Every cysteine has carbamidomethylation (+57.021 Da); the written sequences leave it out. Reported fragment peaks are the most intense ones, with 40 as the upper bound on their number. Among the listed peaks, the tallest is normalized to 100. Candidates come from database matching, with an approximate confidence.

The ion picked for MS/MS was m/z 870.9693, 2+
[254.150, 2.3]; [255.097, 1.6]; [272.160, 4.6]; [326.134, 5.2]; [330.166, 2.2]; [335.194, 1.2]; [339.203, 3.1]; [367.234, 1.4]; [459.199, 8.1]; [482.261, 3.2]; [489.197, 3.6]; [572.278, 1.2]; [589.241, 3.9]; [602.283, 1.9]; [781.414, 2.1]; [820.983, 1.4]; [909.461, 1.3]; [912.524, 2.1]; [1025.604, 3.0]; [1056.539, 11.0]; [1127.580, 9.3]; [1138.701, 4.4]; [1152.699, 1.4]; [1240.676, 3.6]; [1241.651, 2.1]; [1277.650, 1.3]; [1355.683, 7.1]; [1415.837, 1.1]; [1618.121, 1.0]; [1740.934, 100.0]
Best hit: GRMEDVIPALIEELR (0.60)
Marked peaks: 589.241 (b_5), 1152.699 (y_10), 1740.934 (prec)

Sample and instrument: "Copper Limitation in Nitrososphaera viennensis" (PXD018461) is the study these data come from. Source organism: Nitrososphaera viennensis EN76. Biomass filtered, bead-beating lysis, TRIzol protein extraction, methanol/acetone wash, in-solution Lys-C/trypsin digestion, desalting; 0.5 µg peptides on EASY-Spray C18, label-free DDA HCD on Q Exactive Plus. Sample details: strain: EN76; material: cells; treatment: copper limitation (TETA chelator); time: 13 days; extract: TRIzol protein extract. The digestion used trypsin. The mass spectrometer was Q Exactive Plus. The peak lists were processed by MaxQuant, which moves fragments of known charge to their 1+ m/z.